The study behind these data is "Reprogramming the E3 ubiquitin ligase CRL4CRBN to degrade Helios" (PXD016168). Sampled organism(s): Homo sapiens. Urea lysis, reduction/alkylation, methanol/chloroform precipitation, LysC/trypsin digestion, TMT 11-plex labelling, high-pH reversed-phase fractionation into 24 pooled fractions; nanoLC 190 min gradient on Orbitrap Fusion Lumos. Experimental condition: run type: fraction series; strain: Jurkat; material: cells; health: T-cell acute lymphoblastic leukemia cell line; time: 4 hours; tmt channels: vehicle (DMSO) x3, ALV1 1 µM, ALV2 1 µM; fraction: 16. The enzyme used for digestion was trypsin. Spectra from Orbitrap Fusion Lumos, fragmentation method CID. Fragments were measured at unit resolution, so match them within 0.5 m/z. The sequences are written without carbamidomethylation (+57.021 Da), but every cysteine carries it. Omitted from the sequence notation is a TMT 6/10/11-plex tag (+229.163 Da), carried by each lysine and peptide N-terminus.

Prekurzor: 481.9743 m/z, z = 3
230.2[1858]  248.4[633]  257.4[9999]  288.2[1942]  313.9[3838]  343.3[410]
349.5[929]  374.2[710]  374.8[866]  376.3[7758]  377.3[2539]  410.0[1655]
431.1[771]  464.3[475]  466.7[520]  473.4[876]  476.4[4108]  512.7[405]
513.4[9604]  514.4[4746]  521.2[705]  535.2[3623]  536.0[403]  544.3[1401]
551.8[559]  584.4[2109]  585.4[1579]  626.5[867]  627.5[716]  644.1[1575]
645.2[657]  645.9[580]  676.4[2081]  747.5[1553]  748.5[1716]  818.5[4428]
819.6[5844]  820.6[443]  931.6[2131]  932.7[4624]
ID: LGIAYAIHK (0.99)
PTMs: only the fixed ones
Matched intensity: 62%
Bond coverage: 5 of 8
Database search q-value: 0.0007
Protein: Sp110 nuclear body protein (SP110, Q9HB58)
Location: 21-29
Annotation: y2++ or b3++ (257.4); y3++ (313.9); b1 (343.3); y4++ (349.5); b5++ (374.2); y1 (376.3); y1 iso1 (377.3); b6++ (410.0); y5++ (431.1); precursor-H2O+++ (476.4); y2 or b3 (513.4); b8++ (535.2); b4 (584.4); y3 (626.5); b5 (747.5); b6 (818.5); y6 or b7 (931.6)